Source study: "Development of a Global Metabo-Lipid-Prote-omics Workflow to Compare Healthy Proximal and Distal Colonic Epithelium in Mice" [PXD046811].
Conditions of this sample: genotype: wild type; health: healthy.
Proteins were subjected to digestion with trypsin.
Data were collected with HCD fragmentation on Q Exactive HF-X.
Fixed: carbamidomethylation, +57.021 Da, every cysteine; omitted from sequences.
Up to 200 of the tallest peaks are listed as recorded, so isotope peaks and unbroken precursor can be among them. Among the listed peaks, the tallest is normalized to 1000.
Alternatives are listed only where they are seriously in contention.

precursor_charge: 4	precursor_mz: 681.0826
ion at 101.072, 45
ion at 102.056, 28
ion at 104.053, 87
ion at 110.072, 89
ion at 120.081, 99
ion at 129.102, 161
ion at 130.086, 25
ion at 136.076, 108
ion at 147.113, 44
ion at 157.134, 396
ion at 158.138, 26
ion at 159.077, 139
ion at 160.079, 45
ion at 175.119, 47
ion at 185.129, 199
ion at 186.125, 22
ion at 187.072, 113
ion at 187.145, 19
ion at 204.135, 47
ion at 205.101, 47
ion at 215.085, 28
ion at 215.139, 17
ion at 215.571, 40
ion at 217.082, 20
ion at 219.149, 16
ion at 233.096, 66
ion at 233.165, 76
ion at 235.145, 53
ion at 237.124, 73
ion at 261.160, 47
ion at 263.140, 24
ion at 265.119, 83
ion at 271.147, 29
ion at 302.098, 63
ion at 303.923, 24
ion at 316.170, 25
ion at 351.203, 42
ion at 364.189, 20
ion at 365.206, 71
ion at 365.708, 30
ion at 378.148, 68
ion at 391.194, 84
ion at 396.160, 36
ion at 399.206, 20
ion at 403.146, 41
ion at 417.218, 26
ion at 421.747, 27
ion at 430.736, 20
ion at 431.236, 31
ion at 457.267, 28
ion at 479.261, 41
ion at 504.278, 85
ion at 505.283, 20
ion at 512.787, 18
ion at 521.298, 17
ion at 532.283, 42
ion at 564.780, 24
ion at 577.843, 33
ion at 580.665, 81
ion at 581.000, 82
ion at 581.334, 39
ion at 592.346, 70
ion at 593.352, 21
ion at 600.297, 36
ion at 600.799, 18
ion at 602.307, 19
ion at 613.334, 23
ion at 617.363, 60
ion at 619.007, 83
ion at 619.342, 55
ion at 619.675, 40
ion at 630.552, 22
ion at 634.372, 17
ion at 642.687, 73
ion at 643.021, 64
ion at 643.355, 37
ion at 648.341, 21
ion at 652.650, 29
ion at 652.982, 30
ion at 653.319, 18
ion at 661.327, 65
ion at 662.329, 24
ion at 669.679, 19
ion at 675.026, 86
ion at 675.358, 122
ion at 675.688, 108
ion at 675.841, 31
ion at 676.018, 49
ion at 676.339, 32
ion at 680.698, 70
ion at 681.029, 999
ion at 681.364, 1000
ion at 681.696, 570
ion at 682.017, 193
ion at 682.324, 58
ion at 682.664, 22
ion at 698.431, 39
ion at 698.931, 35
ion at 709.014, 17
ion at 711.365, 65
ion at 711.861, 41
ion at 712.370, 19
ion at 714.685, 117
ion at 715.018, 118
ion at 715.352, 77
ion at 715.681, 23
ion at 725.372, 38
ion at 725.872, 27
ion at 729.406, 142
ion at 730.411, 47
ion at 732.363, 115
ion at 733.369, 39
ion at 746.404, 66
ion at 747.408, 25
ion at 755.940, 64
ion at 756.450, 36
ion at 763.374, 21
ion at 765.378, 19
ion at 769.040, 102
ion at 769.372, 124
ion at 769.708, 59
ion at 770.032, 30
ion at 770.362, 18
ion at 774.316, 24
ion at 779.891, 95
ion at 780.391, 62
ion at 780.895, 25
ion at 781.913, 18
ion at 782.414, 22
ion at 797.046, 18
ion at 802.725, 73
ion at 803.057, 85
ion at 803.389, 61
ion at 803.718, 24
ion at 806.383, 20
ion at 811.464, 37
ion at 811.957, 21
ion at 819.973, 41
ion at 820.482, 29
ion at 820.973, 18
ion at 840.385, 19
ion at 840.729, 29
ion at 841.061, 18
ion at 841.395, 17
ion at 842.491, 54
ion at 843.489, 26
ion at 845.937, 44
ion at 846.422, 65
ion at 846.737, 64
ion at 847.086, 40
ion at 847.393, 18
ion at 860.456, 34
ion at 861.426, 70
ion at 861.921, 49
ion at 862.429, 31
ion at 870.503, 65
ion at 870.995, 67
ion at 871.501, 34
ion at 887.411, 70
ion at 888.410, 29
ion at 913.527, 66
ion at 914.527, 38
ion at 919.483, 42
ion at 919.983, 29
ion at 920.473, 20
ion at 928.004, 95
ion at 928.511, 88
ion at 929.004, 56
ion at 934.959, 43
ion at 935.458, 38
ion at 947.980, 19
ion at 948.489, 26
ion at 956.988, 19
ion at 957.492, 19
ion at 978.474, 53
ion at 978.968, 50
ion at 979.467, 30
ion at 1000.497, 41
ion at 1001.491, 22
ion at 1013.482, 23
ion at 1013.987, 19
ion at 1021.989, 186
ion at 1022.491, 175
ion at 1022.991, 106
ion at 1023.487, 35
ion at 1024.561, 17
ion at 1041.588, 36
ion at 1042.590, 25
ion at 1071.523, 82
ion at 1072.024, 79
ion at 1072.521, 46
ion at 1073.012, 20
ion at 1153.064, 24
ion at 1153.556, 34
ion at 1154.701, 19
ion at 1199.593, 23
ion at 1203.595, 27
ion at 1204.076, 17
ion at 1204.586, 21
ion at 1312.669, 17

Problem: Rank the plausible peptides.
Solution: AIMTYVSSFYHAFSGAQKAETAANR, probability 99%

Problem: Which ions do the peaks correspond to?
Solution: Q immonium = 101.072; E immonium = 102.056; M immonium = 104.053; H immonium = 110.072; F immonium = 120.081; Y immonium = 136.076; a2 = 157.134; a2 M+1 = 158.138; y1 = 175.119; b2 = 185.129; b3 = 316.170; int. TYV = 364.189; int. MTY-H2O = 378.148; int. MTY = 396.160; b4-H2O = 399.206; b4 = 417.218; y8++ = 430.736; y4 = 431.236; y5 = 532.283; y12++ = 602.307; y18+++ = 652.650; y18+++ M+1 = 652.982; y18+++ M+2 = 653.319; y6 = 661.327; y6 M+1 = 662.329; y13++ = 675.841; y13++ M+1 = 676.339; y14++ = 711.365; y14++ M+1 = 711.861; y20+++ = 714.685; y20+++ M+1 = 715.018; y20+++ M+2 = 715.352; y20+++ M+3 = 715.681; y7 = 732.363; y7 M+1 = 733.369; y21+++ = 769.040; y21+++ M+1 = 769.372; y21+++ M+2 = 769.708; y15++ = 779.891; y15++ M+1 = 780.391; y15++ M+2 = 780.895; y22+++ = 802.725; y22+++ M+1 = 803.057; y22+++ M+2 = 803.389; y22+++ M+3 = 803.718; y8 = 860.456; y16++ = 861.426; y16++ M+1 = 861.921; y16++ M+2 = 862.429; y17++ = 934.959; y17++ M+1 = 935.458; y18++ = 978.474; y18++ M+1 = 978.968; y18++ M+2 = 979.467; y19-NH3++ = 1013.482; y19-NH3++ M+1 = 1013.987; y19++ = 1021.989; y19++ M+1 = 1022.491; y19++ M+2 = 1022.991; y19++ M+3 = 1023.487; y20++ = 1071.523; y20++ M+1 = 1072.024; y20++ M+2 = 1072.521; y21++ = 1153.064; y21++ M+1 = 1153.556